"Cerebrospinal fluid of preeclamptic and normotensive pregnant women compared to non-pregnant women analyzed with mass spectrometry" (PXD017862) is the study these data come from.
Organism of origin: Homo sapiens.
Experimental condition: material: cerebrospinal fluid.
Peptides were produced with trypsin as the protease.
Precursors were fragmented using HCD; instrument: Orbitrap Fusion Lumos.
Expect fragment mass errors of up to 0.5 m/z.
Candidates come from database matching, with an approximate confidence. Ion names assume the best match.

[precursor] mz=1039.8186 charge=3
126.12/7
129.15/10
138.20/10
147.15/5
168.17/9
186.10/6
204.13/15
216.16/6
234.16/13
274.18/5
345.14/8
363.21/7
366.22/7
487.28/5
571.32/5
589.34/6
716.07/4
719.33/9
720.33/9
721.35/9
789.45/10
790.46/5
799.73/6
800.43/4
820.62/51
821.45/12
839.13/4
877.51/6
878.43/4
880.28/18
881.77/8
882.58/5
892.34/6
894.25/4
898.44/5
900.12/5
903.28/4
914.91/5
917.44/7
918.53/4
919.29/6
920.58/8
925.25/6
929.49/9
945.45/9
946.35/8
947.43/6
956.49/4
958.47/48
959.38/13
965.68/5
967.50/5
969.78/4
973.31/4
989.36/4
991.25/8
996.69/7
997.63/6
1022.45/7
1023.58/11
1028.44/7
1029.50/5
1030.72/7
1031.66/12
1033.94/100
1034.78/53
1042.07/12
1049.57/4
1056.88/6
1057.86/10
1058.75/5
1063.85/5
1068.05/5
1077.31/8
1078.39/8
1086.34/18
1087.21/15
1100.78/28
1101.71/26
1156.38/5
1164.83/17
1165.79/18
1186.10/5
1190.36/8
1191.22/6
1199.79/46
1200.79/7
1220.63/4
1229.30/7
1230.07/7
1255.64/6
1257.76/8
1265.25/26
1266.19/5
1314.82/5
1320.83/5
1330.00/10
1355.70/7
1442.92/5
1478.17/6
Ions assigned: no ion series assigned
Plausible peptides: no peptide assigned
Neutral mass: 3116.434 Da